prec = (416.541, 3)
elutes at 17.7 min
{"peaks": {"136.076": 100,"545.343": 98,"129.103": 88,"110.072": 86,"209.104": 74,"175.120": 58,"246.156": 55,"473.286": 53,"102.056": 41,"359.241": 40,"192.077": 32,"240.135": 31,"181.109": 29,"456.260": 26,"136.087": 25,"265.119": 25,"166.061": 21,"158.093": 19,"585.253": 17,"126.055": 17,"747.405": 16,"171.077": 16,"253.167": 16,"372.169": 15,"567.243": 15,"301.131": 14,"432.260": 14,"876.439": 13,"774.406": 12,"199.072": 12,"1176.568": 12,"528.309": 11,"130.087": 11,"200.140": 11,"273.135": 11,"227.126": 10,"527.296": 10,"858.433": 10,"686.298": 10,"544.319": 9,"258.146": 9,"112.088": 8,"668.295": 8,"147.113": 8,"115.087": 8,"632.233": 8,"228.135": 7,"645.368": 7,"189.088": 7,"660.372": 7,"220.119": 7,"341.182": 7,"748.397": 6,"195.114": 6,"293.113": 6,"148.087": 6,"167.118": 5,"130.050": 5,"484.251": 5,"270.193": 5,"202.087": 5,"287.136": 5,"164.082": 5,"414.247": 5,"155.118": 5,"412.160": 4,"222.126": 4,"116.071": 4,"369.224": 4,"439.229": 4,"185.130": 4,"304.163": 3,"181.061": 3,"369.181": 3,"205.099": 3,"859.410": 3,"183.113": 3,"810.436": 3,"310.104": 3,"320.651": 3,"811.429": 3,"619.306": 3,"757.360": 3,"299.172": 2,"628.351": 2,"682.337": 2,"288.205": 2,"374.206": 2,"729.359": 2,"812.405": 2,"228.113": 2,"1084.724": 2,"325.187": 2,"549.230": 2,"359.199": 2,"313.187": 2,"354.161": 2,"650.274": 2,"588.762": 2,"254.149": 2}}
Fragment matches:
147.113 y1 +K
432.260 y3 +RE
545.343 y4 +L
660.372 y5 +D
747.405 y6 +S
374.206 y6²⁺
876.439 y7 +E
1176.568 y9 +HY
209.104 b2 +AH
372.169 b3 +Y
129.103 y1-H2O
130.087 y1-NH3
258.146 y2-H2O
414.247 y3-H2O
858.433 y7-H2O
859.410 y7-NH3
354.161 b3-H2O
181.109 a2
102.056 immonium E
110.072 immonium H
112.088 immonium R-NH3
136.076 immonium Y
Proposed peptides:
* AHYESDLREK, 99%
Mods: none
Molecular formula: C53H82N16O19
Calculated monoisotopic mass: 1246.5942 Da
Intensity explained: 45%
Bonds covered: 8 of 9
Protein: Trigger factor (tig, A0AAE6M8H5)
Observed mass: 1246.601 Da

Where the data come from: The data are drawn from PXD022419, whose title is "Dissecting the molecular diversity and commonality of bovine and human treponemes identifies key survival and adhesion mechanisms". The sample: material: cell pellet. The protease used was trypsin. The instrument in this experiment was Q Exactive.